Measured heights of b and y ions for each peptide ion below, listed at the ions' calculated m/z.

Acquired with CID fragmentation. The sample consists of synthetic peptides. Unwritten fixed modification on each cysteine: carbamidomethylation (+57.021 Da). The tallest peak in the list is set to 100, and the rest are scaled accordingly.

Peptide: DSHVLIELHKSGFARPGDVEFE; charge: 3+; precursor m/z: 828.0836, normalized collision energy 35
295.13, 11% y2;
333.18, 1% b6 2+;
340.13, 16% b3;
424.17, 1% y3;
439.19, 18% b4;
454.25, 1% b8 2+;
474.72, 1% y8 2+;
510.24, 1% y9 2+;
523.24, 6% y4;
552.28, 15% b5;
583.78, 1% y10 2+;
586.82, 14% b10 2+;
612.29, 3% y11 2+;
630.34, 7% b11 2+;
638.27, 1% y5;
658.85, 4% b12 2+;
665.36, 10% b6;
695.29, 1% y6;
719.85, 19% y13 2+;
732.39, 6% b13 2+;
767.90, 6% b14 2+;
788.38, 15% y14 2+;
792.34, 18% y7;
794.40, 15% b7;
844.92, 18% y15 2+;
845.95, 26% b15 2+;
894.48, 1% b16 2+;
907.49, 8% b8;
909.44, 19% y16 2+;
922.99, 3% b17 2+;
948.44, 10% y8;
965.99, 36% y17 2+;
980.51, 30% b18 2+;
1019.48, 11% y9;
1022.53, 100% y18 2+;
1030.04, 14% b19 2+;
1044.55, 6% b9;
1072.06, 53% y19 2+;
1094.56, 79% b20 2+;
1140.59, 3% y20 2+;
1166.55, 5% y10;
1168.10, 32% b21 2+;
1172.64, 2% b10;
1223.57, 13% y11;
1259.67, 1% b11;
1310.60, 24% y12;
1316.70, 1% b12;
1438.70, 4% y13;
1463.76, 1% b13;
1534.80, 1% b14;
1575.76, 1% y14;
1688.84, 1% y15;
1690.90, 1% b15;
1817.88, 1% y16

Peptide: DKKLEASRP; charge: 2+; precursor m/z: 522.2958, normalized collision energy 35
215.62, 1% y4 2+;
243.16, 1% b4 2+;
244.13, 6% b2;
272.17, 1% y2;
280.15, 1% y5 2+;
343.20, 1% b6 2+;
359.20, 3% y3;
372.22, 4% b3;
400.73, 22% y7 2+;
430.24, 10% y4;
464.76, 100% b8 2+;
464.78, 100% y8 2+;
485.31, 13% b4;
559.28, 17% y5;
614.35, 3% b5;
672.37, 34% y6;
685.39, 4% b6;
772.42, 1% b7;
800.46, 22% y7;
928.52, 2% b8;
928.56, 2% y8

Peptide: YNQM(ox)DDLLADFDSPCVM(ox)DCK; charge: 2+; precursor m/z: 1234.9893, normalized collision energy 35
406.17, 1% b3;
422.17, 4% y3;
553.21, 3% b4;
569.21, 15% y4;
668.23, 14% b5;
668.27, 14% y5;
695.26, 1% y11 2+;
783.26, 9% b6;
787.32, 2% y13 2+;
828.30, 8% y6;
843.86, 2% y14 2+;
896.35, 14% b7;
901.38, 3% y15 2+;
925.36, 89% y7;
1009.43, 33% b8;
1012.39, 93% y8;
1032.41, 3% y17 2+;
1080.47, 27% b9;
1096.44, 15% y18 2+;
1127.42, 44% y9;
1153.46, 3% y19 2+;
1195.49, 39% b10;
1274.48, 55% y10;
1342.56, 11% b11;
1389.51, 86% y11;
1457.59, 39% b12;
1460.55, 100% y12;
1544.62, 26% b13;
1573.63, 47% y13;
1641.67, 1% b14;
1686.72, 15% y14;
1801.70, 12% b15;
1801.74, 12% y15;
1900.77, 7% b16;
1916.77, 5% y16

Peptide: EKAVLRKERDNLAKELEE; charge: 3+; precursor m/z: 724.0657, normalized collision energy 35
258.14, 2% b2;
271.17, 1% b5 2+;
277.10, 4% y2;
324.17, 1% y5 2+;
329.18, 2% b3;
390.19, 3% y3;
413.27, 1% b7 2+;
416.23, 1% y7 2+;
428.25, 1% b4;
473.25, 1% y8 2+;
519.23, 2% y4;
530.76, 1% y9 2+;
541.33, 1% b5;
555.84, 10% b9 2+;
608.81, 15% y10 2+;
613.35, 23% b10 2+;
647.32, 10% y5;
673.33, 4% y11 2+;
697.44, 9% b6;
718.36, 2% y6;
726.92, 2% b12 2+;
737.38, 3% y12 2+;
762.44, 34% b13 2+;
815.43, 2% y13 2+;
825.53, 5% b7;
826.48, 74% b14 2+;
831.45, 3% y7;
871.97, 4% y14 2+;
891.01, 89% b15 2+;
921.51, 8% y15 2+;
945.49, 12% y8;
947.55, 100% b16 2+;
954.57, 10% b8;
957.03, 21% y16 2+;
1012.07, 36% b17 2+;
1021.07, 3% y17 2+;
1060.52, 2% y9;
1110.67, 1% b9;
1216.62, 1% y10;
1225.70, 1% b10;
1339.74, 1% b11;
1345.66, 1% y11;
1452.83, 1% b12;
1473.75, 1% y12

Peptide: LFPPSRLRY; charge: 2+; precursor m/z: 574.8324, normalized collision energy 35
182.08, 7% y1;
261.16, 7% b2;
304.19, 1% y4 2+;
338.18, 2% y2;
358.21, 1% b3;
396.23, 3% y6 2+;
406.24, 1% b7 2+;
444.76, 100% y7 2+;
451.27, 3% y3;
455.27, 1% b4;
484.30, 34% b8 2+;
518.29, 10% y8 2+;
542.30, 4% b5;
607.37, 1% y4;
694.40, 2% y5;
698.40, 2% b6;
791.45, 4% y6;
811.48, 1% b7;
888.51, 9% y7;
967.58, 7% b8;
1035.57, 1% y8

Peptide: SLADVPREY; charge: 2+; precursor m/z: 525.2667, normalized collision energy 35
182.08, 4% y1;
201.12, 21% b2;
272.16, 8% b3;
311.12, 1% y2;
332.18, 1% y5 2+;
370.21, 1% b7 2+;
387.19, 11% b4;
425.21, 10% y7 2+;
467.22, 4% y3;
481.75, 2% y8 2+;
486.26, 50% b5;
564.28, 100% y4;
583.31, 1% b6;
663.35, 15% y5;
739.41, 2% b7;
778.37, 25% y6;
849.41, 64% y7;
868.45, 5% b8;
962.49, 1% y8

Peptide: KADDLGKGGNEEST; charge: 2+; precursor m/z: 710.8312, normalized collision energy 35
200.14, 1% b2;
315.17, 23% b3;
336.14, 1% y3;
393.21, 1% b8 2+;
411.19, 1% y8 2+;
421.72, 1% b9 2+;
430.19, 57% b4;
465.18, 1% y4;
478.74, 3% b10 2+;
496.24, 1% y10 2+;
543.26, 52% b11 2+;
543.28, 52% b5;
600.30, 27% b6;
607.79, 46% b12 2+;
611.27, 4% y12 2+;
636.25, 6% y6;
646.78, 4% y13 2+;
651.30, 70% b13 2+;
693.27, 74% y7;
728.39, 40% b7;
785.42, 8% b8;
821.36, 11% y8;
842.44, 5% b9;
878.39, 45% y9;
956.48, 14% b10;
991.47, 100% y10;
1085.52, 13% b11;
1106.50, 31% y11;
1214.56, 6% b12;
1221.52, 17% y12;
1292.56, 22% y13;
1301.60, 1% b13

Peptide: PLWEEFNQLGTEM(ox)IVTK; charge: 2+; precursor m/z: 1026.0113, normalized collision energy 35
347.23, 7% y3;
397.22, 3% b3;
447.73, 1% y8 2+;
460.31, 4% y4;
504.28, 2% y9 2+;
526.27, 11% b4;
568.30, 5% y10 2+;
607.35, 8% y5;
625.33, 3% y11 2+;
655.31, 8% b5;
736.39, 10% y6;
763.38, 4% y13 2+;
802.38, 13% b6;
837.44, 14% y7;
894.46, 95% y8;
916.42, 16% b7;
920.94, 27% y15 2+;
977.48, 7% y16 2+;
1007.54, 100% y9;
1044.48, 16% b8;
1135.60, 14% y10;
1157.56, 35% b9;
1214.58, 6% b10;
1249.65, 29% y11;
1315.63, 4% b11;
1396.71, 21% y12;
1444.67, 7% b12;
1525.76, 14% y13;
1591.71, 4% b13;
1654.80, 10% y14;
1704.79, 12% b14;
1803.86, 9% b15;
1840.88, 2% y15;
1904.91, 3% b16

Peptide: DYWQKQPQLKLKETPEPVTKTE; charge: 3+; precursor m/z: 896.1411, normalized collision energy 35
279.10, 2% b2;
289.16, 1% y5 2+;
361.17, 2% b5 2+;
377.20, 9% y3;
402.21, 3% y7 2+;
425.20, 1% b6 2+;
450.74, 8% y8 2+;
465.18, 13% b3;
473.72, 1% b7 2+;
478.25, 15% y4;
501.26, 1% y9 2+;
577.32, 6% y5;
593.24, 18% b4;
594.30, 8% b9 2+;
629.83, 7% y11 2+;
658.34, 4% b10 2+;
674.37, 57% y6;
686.37, 8% y12 2+;
714.89, 19% b11 2+;
721.33, 29% b5;
750.42, 7% y13 2+;
778.93, 37% b12 2+;
803.41, 50% y7;
806.96, 12% y14 2+;
843.45, 17% b13 2+;
849.39, 63% b6;
870.99, 12% y15 2+;
900.47, 6% y8;
919.52, 87% y16 2+;
942.50, 4% b15 2+;
946.44, 2% b7;
983.55, 30% y17 2+;
1001.51, 29% y9;
1007.03, 51% b16 2+;
1047.59, 72% y18 2+;
1055.55, 7% b17 2+;
1074.50, 9% b8;
1105.09, 100% b18 2+;
1111.62, 28% y19 2+;
1130.56, 32% y10;
1155.61, 32% b19 2+;
1187.58, 11% b9;
1204.66, 14% y20 2+;
1219.66, 47% b20 2+;
1258.65, 11% y11;
1270.18, 2% b21 2+;
1315.68, 11% b10;
1371.74, 15% y12;
1428.76, 8% b11;
1499.83, 5% y13;
1685.90, 1% b13;
1786.95, 1% b14

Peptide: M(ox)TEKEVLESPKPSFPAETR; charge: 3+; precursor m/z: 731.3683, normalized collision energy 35
249.09, 4% b2;
253.62, 1% b4 2+;
276.17, 16% y2;
287.15, 2% y5 2+;
318.14, 1% b5 2+;
378.13, 3% b3;
404.20, 1% y7 2+;
405.21, 1% y3;
424.22, 2% b7 2+;
452.73, 7% y8 2+;
476.25, 1% y4;
506.23, 2% b4;
516.78, 5% y9 2+;
532.25, 3% b9 2+;
565.30, 9% y10 2+;
573.30, 13% y5;
580.78, 5% b10 2+;
608.82, 51% y11 2+;
635.27, 9% b5;
644.83, 5% b11 2+;
673.34, 9% y12 2+;
693.35, 10% b12 2+;
720.37, 40% y6;
736.87, 1% b13 2+;
807.40, 9% y7;
810.40, 3% b14 2+;
847.42, 9% b7;
858.93, 3% b15 2+;
894.45, 8% b16 2+;
904.45, 100% y8;
907.99, 19% y16 2+;
958.97, 19% b17 2+;
972.51, 21% y17 2+;
976.47, 20% b8;
1023.03, 10% y18 2+;
1032.55, 9% y9;
1063.50, 16% b9;
1129.60, 3% y10;
1160.55, 1% b10;
1216.63, 10% y11;
1288.65, 3% b11

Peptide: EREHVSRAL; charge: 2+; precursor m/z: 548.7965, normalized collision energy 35
203.14, 1% y2;
286.15, 6% b2;
326.16, 2% b5 2+;
341.70, 6% y6 2+;
359.24, 2% y3;
415.19, 6% b3;
446.27, 11% y4;
447.73, 26% b7 2+;
483.25, 20% b8 2+;
484.28, 100% y8 2+;
545.34, 1% y5;
552.25, 1% b4;
651.32, 6% b5;
682.40, 15% y6;
738.35, 1% b6;
811.44, 17% y7;
894.45, 1% b7;
967.54, 1% y8